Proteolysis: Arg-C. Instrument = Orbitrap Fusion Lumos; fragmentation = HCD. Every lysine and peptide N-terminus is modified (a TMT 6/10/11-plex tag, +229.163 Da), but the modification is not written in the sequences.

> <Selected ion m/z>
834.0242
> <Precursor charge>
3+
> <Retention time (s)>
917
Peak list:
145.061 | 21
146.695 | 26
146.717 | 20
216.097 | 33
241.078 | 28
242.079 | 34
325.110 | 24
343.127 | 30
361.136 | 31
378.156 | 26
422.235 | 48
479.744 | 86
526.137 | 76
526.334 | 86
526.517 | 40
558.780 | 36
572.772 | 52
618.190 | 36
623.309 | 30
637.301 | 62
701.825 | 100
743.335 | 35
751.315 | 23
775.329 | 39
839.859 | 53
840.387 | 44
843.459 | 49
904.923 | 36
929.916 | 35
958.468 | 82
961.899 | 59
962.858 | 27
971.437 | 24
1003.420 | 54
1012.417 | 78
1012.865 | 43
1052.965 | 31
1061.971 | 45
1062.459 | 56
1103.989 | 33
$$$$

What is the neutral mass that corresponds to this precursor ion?
First m/z − 1.00728, then × 3: 2499.051 Da.

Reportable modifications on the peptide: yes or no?
Yes, the peptide has oxidation on M12.

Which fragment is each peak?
[(378.156, "y4"), (843.459, "b6"), (422.235, "b6^2"), (958.468, "b7 +D"), (479.744, "b7^2"), (572.772, "b9^2 +GE"), (637.301, "b10^2 +E"), (701.825, "b11^2 +E"), (775.329, "b12^2 +M[+15.9949]"), (839.859, "b13^2 +E"), (961.899, "b15^2 +ED"), (1012.417, "b16^2 +T"), (1061.971, "b17^2 +V"), (145.061, "y2-H2O"), (361.136, "y4-NH3"), (1003.420, "b16-H2O^2"), (216.097, "int(TN)")]

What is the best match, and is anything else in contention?
RSGPTDDGEEEM[+15.9949]EEDTVTNGS (99%)

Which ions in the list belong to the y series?
y4.